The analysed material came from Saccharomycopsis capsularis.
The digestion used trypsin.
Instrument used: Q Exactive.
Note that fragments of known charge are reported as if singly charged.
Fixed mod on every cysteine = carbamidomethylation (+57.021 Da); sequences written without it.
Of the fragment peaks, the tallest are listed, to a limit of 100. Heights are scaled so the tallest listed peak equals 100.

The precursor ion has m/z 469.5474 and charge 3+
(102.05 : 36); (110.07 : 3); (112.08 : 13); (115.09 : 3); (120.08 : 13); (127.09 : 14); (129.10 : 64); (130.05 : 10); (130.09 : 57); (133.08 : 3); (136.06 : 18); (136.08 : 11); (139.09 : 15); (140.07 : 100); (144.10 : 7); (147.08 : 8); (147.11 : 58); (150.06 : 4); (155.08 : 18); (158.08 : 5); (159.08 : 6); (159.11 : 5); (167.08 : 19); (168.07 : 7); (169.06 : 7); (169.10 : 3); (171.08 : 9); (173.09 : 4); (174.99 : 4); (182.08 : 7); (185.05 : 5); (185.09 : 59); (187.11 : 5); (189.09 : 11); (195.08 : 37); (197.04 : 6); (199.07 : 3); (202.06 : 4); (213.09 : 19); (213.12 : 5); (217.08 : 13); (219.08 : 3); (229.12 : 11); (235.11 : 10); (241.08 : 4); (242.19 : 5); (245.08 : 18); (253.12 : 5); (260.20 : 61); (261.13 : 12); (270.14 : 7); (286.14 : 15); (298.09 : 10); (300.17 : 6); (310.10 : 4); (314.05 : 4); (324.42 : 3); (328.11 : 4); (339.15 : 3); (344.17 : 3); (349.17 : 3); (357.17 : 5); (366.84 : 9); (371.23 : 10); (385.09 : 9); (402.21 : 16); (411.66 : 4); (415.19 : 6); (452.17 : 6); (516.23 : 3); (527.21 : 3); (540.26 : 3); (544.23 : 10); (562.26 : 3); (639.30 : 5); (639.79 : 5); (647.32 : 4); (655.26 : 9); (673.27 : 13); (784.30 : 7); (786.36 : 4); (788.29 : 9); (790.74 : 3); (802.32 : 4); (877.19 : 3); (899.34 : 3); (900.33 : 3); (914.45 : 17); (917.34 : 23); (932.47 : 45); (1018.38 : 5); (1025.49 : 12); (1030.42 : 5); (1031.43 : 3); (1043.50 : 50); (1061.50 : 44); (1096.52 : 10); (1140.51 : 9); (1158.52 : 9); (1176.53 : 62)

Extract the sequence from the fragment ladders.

Precursor m/z 469.5474, charge 3+, neutral mass 1405.620 Da.

Series: y; read from: C-terminus; start: water plus a proton (19.018):
y1 147.11: +128.09 = K
y2 260.20: +113.09 = L/I
y? 647.32: +387.12 = a stretch of undetermined residues
y? 932.47: +285.15 = a gap that fits E + R, or V + W (order open)
y? 1061.50: +129.03 = E
y? 1176.53: +115.03 = D
Last y -> MH+ (whole peptide): 230.10 = a gap that fits E + T, or M + V (order open)

Result: [gap 230.10]DE[gap 285.15][gap 387.12]LK, incomplete where a mass is shown. L stands for leucine or isoleucine, which have the same mass.

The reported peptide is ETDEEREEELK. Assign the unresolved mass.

230.10: ET, 230.090 by calculation
285.15: ER, 285.144 by calculation
387.12: EEE, 387.128 by calculation
Total: 1405.621 Da calculated, 1405.620 Da from the precursor.

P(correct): 0.99
Peak identities:
147.11,y1
260.20,y2
647.32,y5
402.21,y6++
932.47,y7
1061.50,y8
1176.53,y9
639.30,y10++
1018.38,b8
129.10,y1-H2O
130.09,y1-NH3
242.19,y2-H2O
371.23,y3-H2O
914.45,y7-H2O
1043.50,y8-H2O
1158.52,y9-H2O
213.09,b2-H2O
328.11,b3-H2O
102.05,a1
415.19,int EER
544.23,int EERE